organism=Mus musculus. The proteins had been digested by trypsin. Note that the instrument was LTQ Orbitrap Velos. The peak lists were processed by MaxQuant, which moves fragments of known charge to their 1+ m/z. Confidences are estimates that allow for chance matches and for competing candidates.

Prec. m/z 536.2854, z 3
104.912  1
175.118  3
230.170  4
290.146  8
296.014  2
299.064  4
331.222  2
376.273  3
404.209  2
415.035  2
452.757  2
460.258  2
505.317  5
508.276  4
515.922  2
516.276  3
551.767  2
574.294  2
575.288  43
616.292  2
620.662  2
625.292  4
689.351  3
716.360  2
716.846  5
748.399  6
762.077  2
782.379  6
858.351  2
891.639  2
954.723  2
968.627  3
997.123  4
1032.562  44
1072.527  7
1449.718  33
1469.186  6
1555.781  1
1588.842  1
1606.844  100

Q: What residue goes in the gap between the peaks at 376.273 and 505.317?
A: With a residue mass of 129.043, glutamate (E) matches the gap of 129.044.

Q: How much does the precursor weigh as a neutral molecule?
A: 1605.834 Da, obtained as 3 × (m/z − 1.00728).

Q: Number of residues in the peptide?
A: Peptide length = 9 residues.

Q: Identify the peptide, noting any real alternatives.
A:
1. [TMT6plex]-TEDQRNEEK[TMT6plex] (confidence 99%)

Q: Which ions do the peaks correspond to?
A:
m/z 230.17: whole tag
m/z 331.22: b1
m/z 376.27: y1
m/z 452.76: y5(2+)
m/z 460.26: b2
m/z 505.32: y2
m/z 508.28: y6-NH3(2+)
m/z 551.77: b7(2+)
m/z 574.29: y7(2+)
m/z 575.29: b3
m/z 616.29: b8(2+)
m/z 748.40: y4
m/z 1032.56: y6
m/z 1606.84: p

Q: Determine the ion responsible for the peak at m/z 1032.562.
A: At m/z 1032.562: y6, corresponding to the last 6 residues (QRNEEK), charge 1+.

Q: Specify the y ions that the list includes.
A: y1, y2, y4, y5, y6 and y7.